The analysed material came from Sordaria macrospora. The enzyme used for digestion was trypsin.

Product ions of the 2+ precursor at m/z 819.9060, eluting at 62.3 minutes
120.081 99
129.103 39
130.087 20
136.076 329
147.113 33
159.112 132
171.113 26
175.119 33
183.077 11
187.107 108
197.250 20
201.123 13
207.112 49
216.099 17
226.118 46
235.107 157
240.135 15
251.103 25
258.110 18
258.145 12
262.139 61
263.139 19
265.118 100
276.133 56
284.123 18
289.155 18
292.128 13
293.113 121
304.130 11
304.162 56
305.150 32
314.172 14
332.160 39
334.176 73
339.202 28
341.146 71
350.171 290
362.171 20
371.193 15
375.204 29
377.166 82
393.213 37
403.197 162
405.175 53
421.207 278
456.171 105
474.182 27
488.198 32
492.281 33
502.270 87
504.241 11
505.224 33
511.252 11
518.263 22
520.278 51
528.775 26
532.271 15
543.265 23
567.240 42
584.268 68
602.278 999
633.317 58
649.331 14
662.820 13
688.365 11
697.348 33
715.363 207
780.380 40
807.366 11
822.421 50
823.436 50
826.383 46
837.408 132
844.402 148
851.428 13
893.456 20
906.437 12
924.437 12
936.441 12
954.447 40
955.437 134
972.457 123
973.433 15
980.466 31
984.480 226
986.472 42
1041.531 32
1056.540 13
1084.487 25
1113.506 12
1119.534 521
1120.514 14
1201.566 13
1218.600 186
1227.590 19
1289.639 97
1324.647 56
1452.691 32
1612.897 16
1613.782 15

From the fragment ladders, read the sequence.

The precursor appears at m/z 819.9060 with charge 2+; its neutral mass is 1637.797 Da.

y ions in order from the C-terminus, measured from water plus a proton (19.018):
y1 147.113: +128.095 = K
y2 262.139: +115.026 = D
y3 377.166: +115.027 = D
y4 505.224: +128.058 = Q
y5 602.278: +97.054 = P
y6 715.363: +113.085 = L/I
y7 844.402: +129.039 = E
y8 972.457: +128.055 = Q
y9 1119.534: +147.077 = F
y10 1218.600: +99.066 = V
y11 1289.639: +71.039 = A
y12 1452.691: +163.052 = Y
Beyond the last y ion, up to the whole peptide (MH+): 186.11 = a gap (could be S + V, in either order)

Take a proton (1.007) as the start and read the b series from the N-terminus:
b2 187.107: +186.100 = a gap (could be S + V, in either order)
b3 350.171: +163.064 = Y
b4 421.207: +71.036 = A
b5 520.278: +99.071 = V
b? 924.437: +404.159 = a gap that this step does not resolve

From these steps alone: <gap 186.100>YAVFQELPQDDK. L stands for leucine or isoleucine, which have the same mass.

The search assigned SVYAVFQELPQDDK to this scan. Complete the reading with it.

SV accounts for the 186.100 gap (calc. 186.100).
Whole peptide: calculated 1637.794 Da, measured 1637.797.

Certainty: 99%
Fragment annotation:
  120.081 imm. F
  129.103 y1-H2O
  130.087 y1-NH3
  136.076 imm. Y
  147.113 y1
  159.112 a2
  171.113 AV internal
  187.107 b2
  207.112 YA-CO internal
  226.118 PQ internal
  235.107 YA internal
  258.110 QE internal
  262.139 y2
  263.139 VY internal
  276.133 FQ internal
  332.160 b3-H2O
  334.176 VYA internal
  339.202 LPQ internal
  341.146 PQD internal
  350.171 b3
  371.193 QEL internal
  375.204 VFQ internal
  377.166 y3
  393.213 a4
  403.197 b4-H2O
  405.175 FQE internal
  421.207 b4
  456.171 PQDD internal
  488.198 y4-NH3
  492.281 a5
  502.270 b5-H2O
  504.241 VFQE internal
  505.224 y4
  518.263 FQEL internal
  520.278 b5
  584.268 y5-H2O
  602.278 y5
  649.331 b6-H2O
  697.348 y6-H2O
  715.363 y6
  844.402 y7
  906.437 b8-H2O
  924.437 b8
  954.447 y8-H2O
  955.437 y8-NH3
  972.457 y8
  1119.534 y9
  1201.566 y10-NH3
  1218.600 y10
  1289.639 y11
  1452.691 y12